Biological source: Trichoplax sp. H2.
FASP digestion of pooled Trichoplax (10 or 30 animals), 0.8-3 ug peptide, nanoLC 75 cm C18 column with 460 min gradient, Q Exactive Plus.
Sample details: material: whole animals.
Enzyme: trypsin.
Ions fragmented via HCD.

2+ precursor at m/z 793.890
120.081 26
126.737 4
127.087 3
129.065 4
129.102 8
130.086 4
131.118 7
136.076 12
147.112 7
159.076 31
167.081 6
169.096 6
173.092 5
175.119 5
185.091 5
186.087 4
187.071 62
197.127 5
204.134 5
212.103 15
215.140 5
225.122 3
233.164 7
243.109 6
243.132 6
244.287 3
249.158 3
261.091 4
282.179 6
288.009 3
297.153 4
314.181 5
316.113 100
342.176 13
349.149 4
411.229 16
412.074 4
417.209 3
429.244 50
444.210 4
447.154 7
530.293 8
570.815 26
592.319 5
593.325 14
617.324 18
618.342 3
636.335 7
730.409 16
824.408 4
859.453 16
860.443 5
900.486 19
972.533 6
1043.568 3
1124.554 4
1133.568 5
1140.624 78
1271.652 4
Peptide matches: {"DAEMPALEISTPQGK": "secure"}
Formula: C67H111N17O25S | Calculated monoisotopic mass: 1585.7658 Da | Matched intensity: 68% | Bonds covered: 12 of 14 | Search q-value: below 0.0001 | Protein match: Uncharacterized protein (TRIADDRAFT_60258, B3S7Q9) | Precursor neutral mass: 1585.765 Da
Peak annotations: y1-18 129.10, y1-17 130.09, y1 147.11, a2 159.08, int. PA 169.10, int. QG 186.09, b2 187.07, y2 204.13, int. LE-28 215.14, int. LE-18 225.12, int. LE 243.13, int. EM 261.09, int. PAL 282.18, y3-18 314.18, b3 316.11, y4 429.24, b4 447.15, y5 530.29, y11(2+) 570.82, y6 617.32, y12(2+) 636.34, y7 730.41, y8 859.45, y9 972.53, y10 1043.57, y11 1140.62